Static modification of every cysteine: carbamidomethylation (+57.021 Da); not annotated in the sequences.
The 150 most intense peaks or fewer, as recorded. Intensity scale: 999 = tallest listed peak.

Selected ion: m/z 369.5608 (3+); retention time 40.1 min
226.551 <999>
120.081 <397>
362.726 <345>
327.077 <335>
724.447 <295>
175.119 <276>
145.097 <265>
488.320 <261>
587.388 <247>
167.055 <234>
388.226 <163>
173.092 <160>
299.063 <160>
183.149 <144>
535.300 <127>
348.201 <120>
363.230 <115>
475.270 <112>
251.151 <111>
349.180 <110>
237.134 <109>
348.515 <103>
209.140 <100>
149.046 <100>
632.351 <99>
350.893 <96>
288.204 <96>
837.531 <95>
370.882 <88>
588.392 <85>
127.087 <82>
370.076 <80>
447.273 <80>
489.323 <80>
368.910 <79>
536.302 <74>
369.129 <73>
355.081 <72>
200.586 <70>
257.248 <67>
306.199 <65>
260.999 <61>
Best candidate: ATPLHVSILR - 99%
Modifications: none | Calculated monoisotopic mass: 1105.6608 Da | Precursor mass error: -0.2 ppm | Bond coverage: 7 of 9
Ion assignments:
m/z 145.10: a(2)
m/z 173.09: b(2)
m/z 175.12: y(1)
m/z 288.20: y(2)
m/z 348.20: internal PLH
m/z 362.73: y(6)++
m/z 363.23: y(6)++ M+1
m/z 447.27: internal PLHV
m/z 488.32: y(4)
m/z 489.32: y(4) M+1
m/z 587.39: y(5)
m/z 588.39: y(5) M+1
m/z 724.45: y(6)
m/z 837.53: y(7)

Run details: This sample is of Fomitopsis pinicola origin. Proteolytic enzyme: trypsin. Analysis was carried out on Orbitrap Exploris 480.